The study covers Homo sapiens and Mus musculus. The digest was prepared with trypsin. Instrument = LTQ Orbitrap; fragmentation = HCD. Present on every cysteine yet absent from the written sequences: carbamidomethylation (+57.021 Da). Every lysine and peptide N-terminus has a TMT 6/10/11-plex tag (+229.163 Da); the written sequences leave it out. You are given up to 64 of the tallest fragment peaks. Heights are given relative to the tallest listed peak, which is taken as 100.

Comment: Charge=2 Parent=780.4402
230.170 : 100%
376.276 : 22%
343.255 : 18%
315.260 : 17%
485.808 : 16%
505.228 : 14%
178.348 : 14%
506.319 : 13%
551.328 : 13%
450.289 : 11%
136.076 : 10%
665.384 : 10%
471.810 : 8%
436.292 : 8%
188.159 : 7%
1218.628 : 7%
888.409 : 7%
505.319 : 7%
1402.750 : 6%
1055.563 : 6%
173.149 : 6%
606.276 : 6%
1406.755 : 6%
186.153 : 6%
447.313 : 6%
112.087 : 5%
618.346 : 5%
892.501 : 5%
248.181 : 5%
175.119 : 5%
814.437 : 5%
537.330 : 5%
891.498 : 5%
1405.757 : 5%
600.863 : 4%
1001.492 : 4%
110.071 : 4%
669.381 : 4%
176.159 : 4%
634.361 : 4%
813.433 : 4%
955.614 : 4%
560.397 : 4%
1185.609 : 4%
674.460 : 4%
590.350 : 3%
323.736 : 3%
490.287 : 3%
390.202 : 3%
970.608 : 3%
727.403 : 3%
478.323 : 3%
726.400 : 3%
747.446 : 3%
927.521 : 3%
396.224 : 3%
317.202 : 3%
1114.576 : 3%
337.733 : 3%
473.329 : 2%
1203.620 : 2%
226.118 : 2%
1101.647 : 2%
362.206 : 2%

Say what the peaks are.
m/z 376.28: y1
m/z 505.32: y2
m/z 634.36: y3
m/z 747.45: y4
m/z 891.50: y6
m/z 343.26: b1
m/z 506.32: b2
m/z 669.38: b3
m/z 726.40: b4
m/z 813.43: b5
m/z 1055.56: b7
m/z 315.26: a1
m/z 478.32: a2
m/z 136.08: imm(Y)
m/z 230.17: whole tag

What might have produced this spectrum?
IYYGSLEEK [99%]

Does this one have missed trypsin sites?
None.